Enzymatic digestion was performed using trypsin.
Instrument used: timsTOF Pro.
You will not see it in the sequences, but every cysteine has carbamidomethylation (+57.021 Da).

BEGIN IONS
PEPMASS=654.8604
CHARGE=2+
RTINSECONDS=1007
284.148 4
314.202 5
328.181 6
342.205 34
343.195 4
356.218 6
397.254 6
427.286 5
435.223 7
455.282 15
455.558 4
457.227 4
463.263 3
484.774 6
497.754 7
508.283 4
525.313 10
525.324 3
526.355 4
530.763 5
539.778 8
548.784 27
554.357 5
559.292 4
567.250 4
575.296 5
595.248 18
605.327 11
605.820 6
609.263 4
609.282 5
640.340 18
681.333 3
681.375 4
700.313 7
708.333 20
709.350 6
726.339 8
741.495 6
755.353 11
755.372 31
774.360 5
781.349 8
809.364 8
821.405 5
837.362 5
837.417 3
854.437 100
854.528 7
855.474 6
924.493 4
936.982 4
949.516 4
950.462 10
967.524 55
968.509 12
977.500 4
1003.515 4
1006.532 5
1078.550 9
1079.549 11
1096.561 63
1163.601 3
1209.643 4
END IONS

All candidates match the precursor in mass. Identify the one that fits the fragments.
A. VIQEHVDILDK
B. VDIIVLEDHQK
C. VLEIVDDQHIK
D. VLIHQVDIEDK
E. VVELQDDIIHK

C

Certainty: 0.99
Peaks accounted for: 397.25 = y3, 525.31 = y4, 640.34 = y5, 755.37 = y6, 854.44 = y7, 967.52 = y8, 1096.56 = y9, 548.78 = y9(2+), 1209.64 = y10, 605.33 = y10(2+), 342.21 = b3, 455.28 = b4, 554.36 = b5, 508.28 = y4-17, 837.42 = y7-17, 949.52 = y8-18, 1078.55 = y9-18, 1079.55 = y9-17, 539.78 = y9-18(2+), 314.20 = a3, 526.36 = a5, 356.22 = LEI internal, 457.23 = EIVD internal